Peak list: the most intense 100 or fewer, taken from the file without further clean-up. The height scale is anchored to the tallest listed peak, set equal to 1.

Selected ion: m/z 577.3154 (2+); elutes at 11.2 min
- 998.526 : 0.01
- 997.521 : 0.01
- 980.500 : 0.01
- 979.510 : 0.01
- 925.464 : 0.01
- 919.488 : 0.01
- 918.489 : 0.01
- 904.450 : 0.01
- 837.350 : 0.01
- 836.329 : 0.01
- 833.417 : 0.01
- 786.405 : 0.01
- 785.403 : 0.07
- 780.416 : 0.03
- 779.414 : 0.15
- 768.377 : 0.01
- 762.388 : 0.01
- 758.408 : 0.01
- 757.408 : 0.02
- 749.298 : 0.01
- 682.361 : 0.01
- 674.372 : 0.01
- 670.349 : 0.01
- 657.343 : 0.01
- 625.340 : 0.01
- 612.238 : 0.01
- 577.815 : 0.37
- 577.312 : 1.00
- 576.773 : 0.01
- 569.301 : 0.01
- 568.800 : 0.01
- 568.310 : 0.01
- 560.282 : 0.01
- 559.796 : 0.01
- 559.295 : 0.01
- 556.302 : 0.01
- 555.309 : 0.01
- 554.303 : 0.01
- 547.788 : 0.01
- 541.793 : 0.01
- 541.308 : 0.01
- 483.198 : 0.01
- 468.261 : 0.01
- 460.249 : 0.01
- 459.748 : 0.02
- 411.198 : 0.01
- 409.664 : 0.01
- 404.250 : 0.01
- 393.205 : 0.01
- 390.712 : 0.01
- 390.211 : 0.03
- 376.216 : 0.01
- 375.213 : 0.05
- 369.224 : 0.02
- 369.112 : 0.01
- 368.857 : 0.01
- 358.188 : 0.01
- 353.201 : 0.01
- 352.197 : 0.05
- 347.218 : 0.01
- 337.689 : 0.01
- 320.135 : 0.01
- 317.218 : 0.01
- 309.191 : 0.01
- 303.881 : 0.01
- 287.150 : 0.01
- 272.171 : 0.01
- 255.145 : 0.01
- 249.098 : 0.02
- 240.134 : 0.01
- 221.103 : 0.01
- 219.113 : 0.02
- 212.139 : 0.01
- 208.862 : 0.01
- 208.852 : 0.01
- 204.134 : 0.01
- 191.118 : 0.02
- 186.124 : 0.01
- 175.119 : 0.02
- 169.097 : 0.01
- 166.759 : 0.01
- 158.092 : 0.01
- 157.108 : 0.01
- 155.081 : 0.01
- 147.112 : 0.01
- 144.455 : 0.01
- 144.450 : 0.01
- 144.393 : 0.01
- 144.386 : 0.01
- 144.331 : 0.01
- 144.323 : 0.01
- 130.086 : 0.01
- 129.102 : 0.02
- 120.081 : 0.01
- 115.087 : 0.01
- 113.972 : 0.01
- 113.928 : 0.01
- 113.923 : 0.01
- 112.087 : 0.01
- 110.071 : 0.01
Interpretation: AFRPGAGQPPR
Conf.: confident
Mods: none
Formula: C51H80N18O13
Calculated monoisotopic mass: 1152.6152 Da
Intensity explained: 89%
Bonds covered: 10 of 10
From protein: Small muscular protein (SMPX, Q9UHP9)
Location: 24-34
Protein's organism: Homo sapiens
Precursor neutral mass: 1152.616 Da
Residues the ladder does not order: none
Interpreted peaks: 175.119 (y1), 272.171 (y2), 369.224 (y3), 554.303 (y5), 625.340 (y6), 682.361 (y7), 779.414 (y8), 390.211 (y8 2+), 468.261 (y9 2+), 541.793 (y10 2+), 219.113 (b2), 375.213 (b3), 657.343 (b7), 785.403 (b8), 393.205 (b8 2+), 979.510 (b10), 157.108 (y1-H2O), 158.092 (y1-NH3), 255.145 (y2-NH3), 352.197 (y3-NH3), 762.388 (y8-NH3), 918.489 (y9-NH3), 459.748 (y9-NH3 2+), 358.188 (b3-NH3), 768.377 (b8-NH3), 191.118 (a2), 347.218 (a3), 757.408 (a8), 568.310 (prec-H2O 2+), 568.800 (prec-NH3 2+), 577.312 (prec 2+), 155.081 (PG internal), 411.198 (PGAGQ internal), 112.087 (imm. R-NH3), 120.081 (imm. F), 353.201 (y3-NH3 13C), 376.216 (b3 13C), 390.712 (y8 2+ 13C), 460.249 (y9-NH3 2+ 13C), 555.309 (y5 13C), 569.301 (prec-NH3 2+ 13C), 577.815 (prec 2+ 13C), 758.408 (a8 13C), 780.416 (y8 13C), 786.405 (b8 13C), 919.488 (y9-NH3 13C)

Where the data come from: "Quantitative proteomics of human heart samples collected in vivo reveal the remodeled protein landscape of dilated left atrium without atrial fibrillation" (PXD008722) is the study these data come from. Material from Homo sapiens was analysed. Experimental condition: material: right atrium biopsy; clinical group: mitral valve regurgitation; fraction: 8. Digestion enzyme: trypsin. Fragmentation: HCD; instrument: Q Exactive.